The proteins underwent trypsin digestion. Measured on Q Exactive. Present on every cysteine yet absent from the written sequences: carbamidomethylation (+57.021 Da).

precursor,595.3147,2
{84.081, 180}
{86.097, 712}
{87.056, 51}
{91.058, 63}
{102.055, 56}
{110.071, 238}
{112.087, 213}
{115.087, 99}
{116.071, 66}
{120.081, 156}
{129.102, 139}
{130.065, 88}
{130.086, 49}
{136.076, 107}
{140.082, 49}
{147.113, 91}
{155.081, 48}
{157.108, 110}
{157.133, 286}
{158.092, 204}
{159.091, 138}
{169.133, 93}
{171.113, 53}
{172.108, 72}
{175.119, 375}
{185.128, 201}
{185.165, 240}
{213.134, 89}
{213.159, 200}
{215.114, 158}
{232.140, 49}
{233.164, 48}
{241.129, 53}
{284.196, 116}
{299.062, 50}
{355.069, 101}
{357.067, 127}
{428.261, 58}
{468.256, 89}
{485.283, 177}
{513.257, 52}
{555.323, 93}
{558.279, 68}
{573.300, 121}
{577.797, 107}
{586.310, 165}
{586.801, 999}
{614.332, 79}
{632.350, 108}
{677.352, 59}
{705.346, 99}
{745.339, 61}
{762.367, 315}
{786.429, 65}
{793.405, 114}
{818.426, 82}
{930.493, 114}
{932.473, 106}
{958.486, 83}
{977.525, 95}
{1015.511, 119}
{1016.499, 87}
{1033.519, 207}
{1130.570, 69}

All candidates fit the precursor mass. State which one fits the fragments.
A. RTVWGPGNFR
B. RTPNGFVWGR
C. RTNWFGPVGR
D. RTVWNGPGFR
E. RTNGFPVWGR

RTNWFGPVGR, option C.

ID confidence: 99%
Peak assignments:
imm. N	87.056
imm. R-NH3	112.087
imm. F	120.081
int GP	155.081
y1-H2O+	157.108
y1-NH3+	158.092
imm. W	159.091
y1+	175.119
y2-NH3+	215.114
y2+	232.140
b2-NH3+	241.129
y4+	428.261
y5-NH3+	468.256
y5+	485.283
b4+	558.279
p-H2O++	586.310
p-NH3++	586.801
y6+	632.350
a5+	677.352
b5+	705.346
b6-NH3+	745.339
b6+	762.367
y7+	818.426
a8+	930.493
y8+	932.473
b8+	958.486
b9+	1015.511
y9-NH3+	1016.499
y9+	1033.519